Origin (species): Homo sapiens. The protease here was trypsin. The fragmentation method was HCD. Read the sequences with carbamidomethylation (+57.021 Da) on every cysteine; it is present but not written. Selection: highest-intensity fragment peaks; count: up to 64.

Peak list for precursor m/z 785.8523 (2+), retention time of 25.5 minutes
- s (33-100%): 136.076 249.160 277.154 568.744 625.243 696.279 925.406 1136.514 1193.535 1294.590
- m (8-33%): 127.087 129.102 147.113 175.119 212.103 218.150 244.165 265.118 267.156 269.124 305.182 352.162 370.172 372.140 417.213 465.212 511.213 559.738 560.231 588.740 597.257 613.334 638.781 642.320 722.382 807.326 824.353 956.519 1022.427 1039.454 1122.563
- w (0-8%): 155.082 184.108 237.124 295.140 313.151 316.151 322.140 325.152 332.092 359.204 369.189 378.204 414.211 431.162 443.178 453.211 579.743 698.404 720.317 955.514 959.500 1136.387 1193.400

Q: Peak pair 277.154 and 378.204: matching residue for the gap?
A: A gap of 101.050 fits threonine (T), residue mass 101.048.

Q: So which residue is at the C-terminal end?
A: K, lysine.

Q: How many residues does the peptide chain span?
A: Number of residues: 14.

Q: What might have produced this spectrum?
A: LYTGPNTQACCSAK
Match probability: 99%

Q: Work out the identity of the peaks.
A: 127.087 internal GP-CO | 129.102 y1-H2O | 136.076 imm. Y | 147.113 y1 | 155.082 internal GP | 184.108 internal PN-CO | 212.103 internal PN | 218.150 y2 | 237.124 internal YT-CO | 249.160 a2 | 265.118 internal YT | 269.124 internal GPN | 277.154 b2 | 295.140 internal PNT-H2O | 305.182 y3 | 313.151 internal PNT | 322.140 internal YTG | 370.172 internal TGPN | 378.204 b3 | 417.213 b4-H2O | 465.212 y4 | 511.213 y9-H2O 2+ | 559.738 y10-H2O 2+ | 560.231 y10-NH3 2+ | 568.744 y10 2+ | 588.740 y11-NH3 2+ | 597.257 y11 2+ | 625.243 y5 | 696.279 y6

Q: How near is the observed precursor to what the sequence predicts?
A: Calculated m/z 785.8531 implies an error of -1.0 ppm.

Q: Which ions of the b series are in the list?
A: b2 and b3.